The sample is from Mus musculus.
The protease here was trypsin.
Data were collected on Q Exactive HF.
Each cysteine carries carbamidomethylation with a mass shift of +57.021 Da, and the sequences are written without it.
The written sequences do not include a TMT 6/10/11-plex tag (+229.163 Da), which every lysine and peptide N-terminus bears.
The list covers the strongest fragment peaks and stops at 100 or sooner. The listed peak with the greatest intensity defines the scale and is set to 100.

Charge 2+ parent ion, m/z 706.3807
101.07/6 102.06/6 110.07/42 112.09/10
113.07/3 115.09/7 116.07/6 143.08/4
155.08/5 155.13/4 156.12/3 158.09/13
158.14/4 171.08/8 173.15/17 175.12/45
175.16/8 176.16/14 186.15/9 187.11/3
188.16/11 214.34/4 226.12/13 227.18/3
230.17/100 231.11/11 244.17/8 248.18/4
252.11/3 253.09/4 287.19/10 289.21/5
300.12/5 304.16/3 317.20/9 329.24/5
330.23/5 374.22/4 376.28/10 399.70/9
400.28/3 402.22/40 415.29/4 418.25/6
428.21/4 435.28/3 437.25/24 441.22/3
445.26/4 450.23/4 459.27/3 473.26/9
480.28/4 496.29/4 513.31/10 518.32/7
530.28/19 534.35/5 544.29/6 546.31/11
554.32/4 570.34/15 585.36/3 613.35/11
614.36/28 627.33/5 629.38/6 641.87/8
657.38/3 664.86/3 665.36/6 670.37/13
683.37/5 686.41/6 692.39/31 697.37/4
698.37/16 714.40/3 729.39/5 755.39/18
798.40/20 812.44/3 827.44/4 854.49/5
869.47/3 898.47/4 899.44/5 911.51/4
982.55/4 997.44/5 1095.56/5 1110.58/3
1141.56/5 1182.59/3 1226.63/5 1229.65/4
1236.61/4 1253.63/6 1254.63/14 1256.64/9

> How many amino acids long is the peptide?
Residues: 10.

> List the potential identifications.
STQHDTPQLR
Est. probability: 99%

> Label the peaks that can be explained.
cleaved tag (230.17); y(1) (175.12); Imm-H (110.07); y(5) (614.36); b(5) (798.40); y(1)-NH3 (158.09); b(3) (546.31); y(4) (513.31); Imm-R-NH3 (112.09); b(1) (317.20); b(5)^2+ (399.70); a(3) (518.32); b(2) (418.25); Imm-Q (101.07); b(4)-H2O (665.36); y(6) (729.39); b(4) (683.37); b(6) (899.44); a(1) (289.21); y(9) (1095.56); precursor-H2O^2+ (697.37); b(6)^2+ (450.23); y(4)-NH3 (496.29); b(6)-H2O^2+ (441.22)

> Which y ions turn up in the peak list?
y1, y4, y5, y6 and y9.